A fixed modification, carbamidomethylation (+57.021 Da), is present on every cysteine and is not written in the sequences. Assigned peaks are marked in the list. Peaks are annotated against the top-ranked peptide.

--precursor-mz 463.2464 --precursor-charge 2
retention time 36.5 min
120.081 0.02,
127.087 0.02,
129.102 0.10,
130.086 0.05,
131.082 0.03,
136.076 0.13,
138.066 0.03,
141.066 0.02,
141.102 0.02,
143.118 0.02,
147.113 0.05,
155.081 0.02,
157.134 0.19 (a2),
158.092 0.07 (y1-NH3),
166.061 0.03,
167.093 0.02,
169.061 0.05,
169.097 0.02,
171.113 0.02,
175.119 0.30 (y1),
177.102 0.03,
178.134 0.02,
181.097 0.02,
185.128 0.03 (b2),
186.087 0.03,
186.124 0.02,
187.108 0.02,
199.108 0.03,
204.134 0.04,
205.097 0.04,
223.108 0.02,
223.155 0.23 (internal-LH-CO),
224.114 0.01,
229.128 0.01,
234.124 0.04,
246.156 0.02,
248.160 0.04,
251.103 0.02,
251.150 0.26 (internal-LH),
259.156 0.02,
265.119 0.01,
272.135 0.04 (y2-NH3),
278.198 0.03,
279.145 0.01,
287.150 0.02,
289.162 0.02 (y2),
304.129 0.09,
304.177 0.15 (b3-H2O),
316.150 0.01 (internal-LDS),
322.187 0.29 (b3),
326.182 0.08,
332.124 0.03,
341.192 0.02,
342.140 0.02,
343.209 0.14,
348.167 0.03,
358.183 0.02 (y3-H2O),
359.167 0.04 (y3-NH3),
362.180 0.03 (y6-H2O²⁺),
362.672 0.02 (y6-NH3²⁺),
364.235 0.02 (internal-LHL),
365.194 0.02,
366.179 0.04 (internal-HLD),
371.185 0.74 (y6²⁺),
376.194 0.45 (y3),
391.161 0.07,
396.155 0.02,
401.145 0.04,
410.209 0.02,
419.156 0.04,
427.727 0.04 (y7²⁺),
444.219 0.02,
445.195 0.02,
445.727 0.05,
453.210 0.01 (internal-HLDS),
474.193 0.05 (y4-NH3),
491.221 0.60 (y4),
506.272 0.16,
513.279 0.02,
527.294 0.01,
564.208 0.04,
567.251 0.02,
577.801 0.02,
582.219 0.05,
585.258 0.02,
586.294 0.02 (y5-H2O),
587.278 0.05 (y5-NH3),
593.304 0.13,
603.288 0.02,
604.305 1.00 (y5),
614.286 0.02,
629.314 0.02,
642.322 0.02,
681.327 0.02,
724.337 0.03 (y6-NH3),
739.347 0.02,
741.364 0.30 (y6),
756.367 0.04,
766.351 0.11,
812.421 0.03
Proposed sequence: ALHLDSNR
P(correct): 0.85
Other candidates: anything else (confidence 0.15)
Modified residues: none | Chemical formula: C38H64N14O13 | Calculated monoisotopic mass: 924.4777 Da | Share of listed intensity explained: 66% | Bond coverage: 7 of 7 | Stretches of unproven order: none

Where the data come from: The sample analysed here came from Homo sapiens. Sample details: clinical group: histologically normal; time: fetal; material: brain; extract: basic reversed-phase peptide fractionation; method: basic reversed-phase fractionation, LTQ Orbitrap Elite; fraction: 17. Digest: trypsin. Fragmentation | HCD.